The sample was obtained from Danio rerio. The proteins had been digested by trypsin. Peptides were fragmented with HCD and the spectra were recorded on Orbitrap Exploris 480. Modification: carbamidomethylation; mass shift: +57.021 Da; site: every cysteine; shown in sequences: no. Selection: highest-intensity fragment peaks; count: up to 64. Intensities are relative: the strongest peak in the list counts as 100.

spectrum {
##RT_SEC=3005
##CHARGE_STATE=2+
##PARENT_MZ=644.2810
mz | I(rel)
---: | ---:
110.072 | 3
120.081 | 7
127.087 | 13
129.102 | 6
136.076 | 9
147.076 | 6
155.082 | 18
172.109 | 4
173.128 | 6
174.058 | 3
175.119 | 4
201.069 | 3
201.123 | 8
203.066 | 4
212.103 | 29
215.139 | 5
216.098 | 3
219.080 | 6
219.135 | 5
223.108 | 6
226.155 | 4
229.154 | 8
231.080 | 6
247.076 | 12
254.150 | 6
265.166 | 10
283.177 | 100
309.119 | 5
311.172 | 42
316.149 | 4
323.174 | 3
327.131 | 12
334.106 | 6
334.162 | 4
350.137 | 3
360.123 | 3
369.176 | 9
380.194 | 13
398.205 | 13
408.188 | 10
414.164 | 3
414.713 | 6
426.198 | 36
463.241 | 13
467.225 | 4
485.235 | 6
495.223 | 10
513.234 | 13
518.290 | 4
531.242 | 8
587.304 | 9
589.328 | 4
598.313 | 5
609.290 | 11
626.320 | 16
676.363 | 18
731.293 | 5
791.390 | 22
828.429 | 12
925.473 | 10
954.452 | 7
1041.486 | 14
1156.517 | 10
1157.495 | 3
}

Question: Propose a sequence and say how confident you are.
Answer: MDSYDSALTER
Confidence: 0.99

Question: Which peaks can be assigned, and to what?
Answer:
791.390 → y(7)
676.363 → y(6)
1041.486 → y(9)
247.076 → b(2)
1156.517 → y(10)
136.076 → imm Y
954.452 → y(8)
334.106 → b(3)
219.080 → a(2)
175.119 → y(1)
589.328 → y(5)
518.290 → y(4)

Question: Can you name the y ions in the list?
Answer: y1, y4, y5, y6, y7, y8, y9 and y10.